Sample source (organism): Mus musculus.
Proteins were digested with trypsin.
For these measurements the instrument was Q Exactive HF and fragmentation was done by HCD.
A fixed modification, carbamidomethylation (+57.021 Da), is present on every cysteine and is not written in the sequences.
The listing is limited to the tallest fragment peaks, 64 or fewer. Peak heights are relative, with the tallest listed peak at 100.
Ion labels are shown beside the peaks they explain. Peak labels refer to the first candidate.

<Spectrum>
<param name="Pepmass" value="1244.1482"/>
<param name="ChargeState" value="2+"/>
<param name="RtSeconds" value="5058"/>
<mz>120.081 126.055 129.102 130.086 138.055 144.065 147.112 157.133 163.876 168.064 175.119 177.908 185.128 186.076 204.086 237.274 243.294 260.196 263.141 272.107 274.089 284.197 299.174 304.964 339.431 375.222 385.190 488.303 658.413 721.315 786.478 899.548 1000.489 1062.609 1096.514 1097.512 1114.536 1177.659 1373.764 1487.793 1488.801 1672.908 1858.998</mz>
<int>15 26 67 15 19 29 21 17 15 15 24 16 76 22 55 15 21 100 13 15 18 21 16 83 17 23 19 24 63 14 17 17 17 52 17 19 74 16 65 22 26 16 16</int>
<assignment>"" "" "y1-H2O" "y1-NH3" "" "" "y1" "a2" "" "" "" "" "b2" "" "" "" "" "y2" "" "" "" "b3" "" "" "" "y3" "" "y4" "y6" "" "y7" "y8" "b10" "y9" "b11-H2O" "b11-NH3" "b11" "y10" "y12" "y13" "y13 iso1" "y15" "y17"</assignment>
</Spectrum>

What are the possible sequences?
ALVSEEGEGKNPVDYIQGLLDLK
Match confidence: 99%
Alternatives: none close